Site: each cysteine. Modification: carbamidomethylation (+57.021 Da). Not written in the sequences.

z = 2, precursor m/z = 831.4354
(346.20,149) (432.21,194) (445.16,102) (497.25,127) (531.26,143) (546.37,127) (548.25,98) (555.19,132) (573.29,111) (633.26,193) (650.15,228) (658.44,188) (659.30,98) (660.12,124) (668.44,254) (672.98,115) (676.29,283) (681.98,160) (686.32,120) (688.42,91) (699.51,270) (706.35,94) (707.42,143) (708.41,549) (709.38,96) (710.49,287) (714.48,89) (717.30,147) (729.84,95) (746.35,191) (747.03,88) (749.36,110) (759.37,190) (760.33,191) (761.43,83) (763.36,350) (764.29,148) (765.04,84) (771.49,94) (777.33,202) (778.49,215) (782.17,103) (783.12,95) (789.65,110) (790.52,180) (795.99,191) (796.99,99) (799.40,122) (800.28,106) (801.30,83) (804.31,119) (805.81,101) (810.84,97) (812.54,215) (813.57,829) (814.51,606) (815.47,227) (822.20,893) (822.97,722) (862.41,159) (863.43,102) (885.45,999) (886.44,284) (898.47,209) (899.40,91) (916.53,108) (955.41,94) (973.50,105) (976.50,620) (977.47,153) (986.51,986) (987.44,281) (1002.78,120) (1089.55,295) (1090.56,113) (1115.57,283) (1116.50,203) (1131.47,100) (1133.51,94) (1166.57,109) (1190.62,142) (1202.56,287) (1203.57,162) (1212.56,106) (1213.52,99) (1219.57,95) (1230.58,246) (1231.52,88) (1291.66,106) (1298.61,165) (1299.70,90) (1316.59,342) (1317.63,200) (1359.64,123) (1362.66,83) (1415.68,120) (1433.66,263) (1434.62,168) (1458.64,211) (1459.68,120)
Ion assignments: 346.20 [y3]; 445.16 [y4]; 546.37 [y5]; 633.26 [y6]; 746.35 [y7]; 976.50 [y9]; 1089.55 [y10]; 1190.62 [y11]; 1291.66 [y12]; 1362.66 [y13]; 681.98 [y13^2]; 795.99 [y15^2]; 573.29 [b6]; 686.32 [b7]; 916.53 [b9]; 1316.59 [b13]; 555.19 [b6-18]; 668.44 [b7-18]; 898.47 [b9-18]; 1298.61 [b13-18]; 658.44 [a7]; 822.20 [p-18^2]; 899.40 [b9-18+i]; 977.47 [y9+i]; 1090.56 [y10+i]; 1299.70 [b13-18+i]; 1317.63 [b13+i]
Peptide call: AVEATTLDDISTVAQK (0.99)
Mods: none | Formula: C70H120N18O28 | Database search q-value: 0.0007 | Precursor neutral mass: 1660.856 Da

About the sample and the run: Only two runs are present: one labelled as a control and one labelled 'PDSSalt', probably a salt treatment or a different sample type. Digestion enzyme: trypsin. Peptides were fragmented with CID. The fragment scans are low resolution (about ±0.5 m/z).